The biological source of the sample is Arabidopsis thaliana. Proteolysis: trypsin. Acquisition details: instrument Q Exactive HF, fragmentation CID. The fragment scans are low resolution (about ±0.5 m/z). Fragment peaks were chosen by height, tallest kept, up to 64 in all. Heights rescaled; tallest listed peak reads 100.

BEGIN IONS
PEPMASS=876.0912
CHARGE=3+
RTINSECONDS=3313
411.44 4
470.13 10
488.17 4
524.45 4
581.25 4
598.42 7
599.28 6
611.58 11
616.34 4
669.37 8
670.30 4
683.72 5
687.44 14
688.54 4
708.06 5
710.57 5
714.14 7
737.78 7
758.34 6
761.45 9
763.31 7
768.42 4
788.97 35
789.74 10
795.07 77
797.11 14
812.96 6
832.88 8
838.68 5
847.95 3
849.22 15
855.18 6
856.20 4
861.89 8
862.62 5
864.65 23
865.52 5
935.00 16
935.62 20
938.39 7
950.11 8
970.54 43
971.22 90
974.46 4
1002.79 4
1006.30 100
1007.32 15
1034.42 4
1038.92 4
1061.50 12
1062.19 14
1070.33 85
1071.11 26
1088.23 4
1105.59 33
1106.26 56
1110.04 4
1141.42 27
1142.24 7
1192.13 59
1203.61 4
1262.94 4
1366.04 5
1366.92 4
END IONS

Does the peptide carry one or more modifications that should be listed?
Yes. On the peptide: oxidation on M9.

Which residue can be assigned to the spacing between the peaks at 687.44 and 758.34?
That is a gap of 70.90, so it matches alanine (A) (residue mass 71.04).

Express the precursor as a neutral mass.
2625.252 Da, the result of (m/z minus 1.00728) times 3.

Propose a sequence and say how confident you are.
LMTAAQAAM(ox)EQVYEAEYVSLHVR
Confidence: 99%

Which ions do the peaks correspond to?
  411.44 y3
  470.13 b5-H2O
  488.17 b5
  524.45 y4
  611.58 y5
  616.34 b6
  669.37 b7-H2O
  687.44 b7
  688.54 b7 M+1
  710.57 y6
  758.34 b8
  761.45 y20(3+)
  795.07 y21(3+)
  797.11 y13(2+)
  812.96 b15(2+)
  861.89 y14(2+)
  935.00 y15(2+)
  970.54 y16(2+)
  1006.30 y17(2+)
  1034.42 b10
  1061.50 y18-NH3(2+) or y18-H2O(2+)
  1070.33 y18(2+)
  1105.59 y19(2+)
  1141.42 y20(2+)

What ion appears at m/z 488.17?
What appears at m/z 488.17 is b5, namely the first 5 residues (LMTAA), charge 1+.

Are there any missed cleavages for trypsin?
There are none.